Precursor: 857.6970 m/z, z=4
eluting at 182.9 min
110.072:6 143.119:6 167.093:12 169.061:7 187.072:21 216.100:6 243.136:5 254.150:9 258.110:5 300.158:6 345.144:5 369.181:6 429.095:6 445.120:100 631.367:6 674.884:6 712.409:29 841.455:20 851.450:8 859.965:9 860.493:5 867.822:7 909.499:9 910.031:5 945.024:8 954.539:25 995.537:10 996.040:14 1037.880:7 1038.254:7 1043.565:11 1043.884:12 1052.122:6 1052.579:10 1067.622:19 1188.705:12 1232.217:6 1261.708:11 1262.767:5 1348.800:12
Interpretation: EGISQEALHTQMLTAVQEISH(+57.02)LIEPLANAAR
Confidence: possible
Neutral mass: 3426.759 Da
Annotated peaks: y7 712.409, y8 841.455, y9 954.539, y10 1067.622, y11 1261.708, y15(2+) 859.965, y16(2+) 909.499, y17(2+) 945.024, y18(2+) 995.537, b2 187.072, b3 300.158, b28(3+) 1037.880, y15-NH3(2+) 851.450, y19-NH3(2+) 1043.565, b2-H2O 169.061, b4-H2O 369.181, SQ internal 216.100, EI internal 243.136, QE internal 258.110, SQE internal 345.144, imm H 110.072, y18(2+)+i 996.040

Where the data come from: The origin of the sample is Homo sapiens. Sample conditions: material: umbilical artery; treatment: native (not decellularized). The proteins had been digested by trypsin. Fragmentation was carried out by HCD, with LTQ as the instrument.